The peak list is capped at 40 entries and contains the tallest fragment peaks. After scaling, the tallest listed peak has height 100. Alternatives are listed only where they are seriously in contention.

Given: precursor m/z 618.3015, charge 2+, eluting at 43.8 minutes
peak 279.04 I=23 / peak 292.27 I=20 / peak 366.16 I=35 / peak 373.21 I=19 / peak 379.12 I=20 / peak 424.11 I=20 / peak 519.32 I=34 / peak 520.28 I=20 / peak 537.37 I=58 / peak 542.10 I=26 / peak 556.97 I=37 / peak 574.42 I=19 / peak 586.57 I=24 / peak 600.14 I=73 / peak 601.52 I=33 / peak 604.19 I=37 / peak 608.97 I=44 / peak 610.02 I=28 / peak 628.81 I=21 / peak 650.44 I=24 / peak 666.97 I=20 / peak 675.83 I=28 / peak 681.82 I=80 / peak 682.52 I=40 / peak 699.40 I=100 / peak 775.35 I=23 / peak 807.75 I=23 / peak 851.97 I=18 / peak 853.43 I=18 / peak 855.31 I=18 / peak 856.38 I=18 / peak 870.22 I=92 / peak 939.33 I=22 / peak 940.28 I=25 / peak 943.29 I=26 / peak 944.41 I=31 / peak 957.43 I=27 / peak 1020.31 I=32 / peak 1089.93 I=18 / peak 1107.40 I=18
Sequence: VVDNSALGNSPY
How sure: more likely than not
Precursor neutral mass: 1234.588 Da
Interpreted peaks: 279.04 = y2, 366.16 = y3, 537.37 = y5, 608.97 = precursor-18(2+), 650.44 = y6, 699.40 = b7, 853.43 = b9-17, 870.22 = b9, 939.33 = b10-18, 957.43 = b10

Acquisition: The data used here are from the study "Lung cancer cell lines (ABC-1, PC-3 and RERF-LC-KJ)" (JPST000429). Sampled organism(s): Homo sapiens. Proteins were subjected to digestion with trypsin. Recorded with CID fragmentation (instrument: LTQ Orbitrap). MS2 resolution: low (0.5 m/z tolerance).